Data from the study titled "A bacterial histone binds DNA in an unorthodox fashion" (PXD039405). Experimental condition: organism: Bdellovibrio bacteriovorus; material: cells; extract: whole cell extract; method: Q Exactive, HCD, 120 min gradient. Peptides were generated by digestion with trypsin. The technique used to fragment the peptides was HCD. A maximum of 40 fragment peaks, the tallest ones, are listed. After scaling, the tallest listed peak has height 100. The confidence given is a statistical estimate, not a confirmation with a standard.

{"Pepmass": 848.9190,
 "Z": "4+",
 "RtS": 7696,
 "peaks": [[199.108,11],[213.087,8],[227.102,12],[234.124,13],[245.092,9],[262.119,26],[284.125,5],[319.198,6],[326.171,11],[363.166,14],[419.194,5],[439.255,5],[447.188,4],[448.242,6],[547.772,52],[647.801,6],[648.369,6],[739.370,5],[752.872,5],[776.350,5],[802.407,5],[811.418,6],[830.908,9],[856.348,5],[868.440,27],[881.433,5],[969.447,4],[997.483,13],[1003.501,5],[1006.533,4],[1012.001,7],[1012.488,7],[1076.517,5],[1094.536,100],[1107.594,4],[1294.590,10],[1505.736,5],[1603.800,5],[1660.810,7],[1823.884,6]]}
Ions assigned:
199.108 → internal TP
213.087 → internal PD
227.102 → internal PE
234.124 → a2
245.092 → b2-NH3
262.119 → b2
284.125 → internal PEG
319.198 → y3
326.171 → internal PDL
363.166 → b3
439.255 → internal PDLL
447.188 → internal PEGY
448.242 → y4
547.772 → y10++
811.418 → y7
868.440 → y8
997.483 → y9
1012.001 → b19++
1076.517 → y10-H2O
1094.536 → y10
Best candidate: NFTPDLLTDQTSAHDPLVGYIPEGYTVETAK (0.90)
Mods: none; Elemental formula: C152H230N36O52; Calculated monoisotopic mass: 3391.6460 Da; Precursor error: +0.3 ppm; Intensity explained: 75%; Bonds covered: 9 of 30; Organism: Bdellovibrio bacteriovorus; Measured neutral mass: 3391.647 Da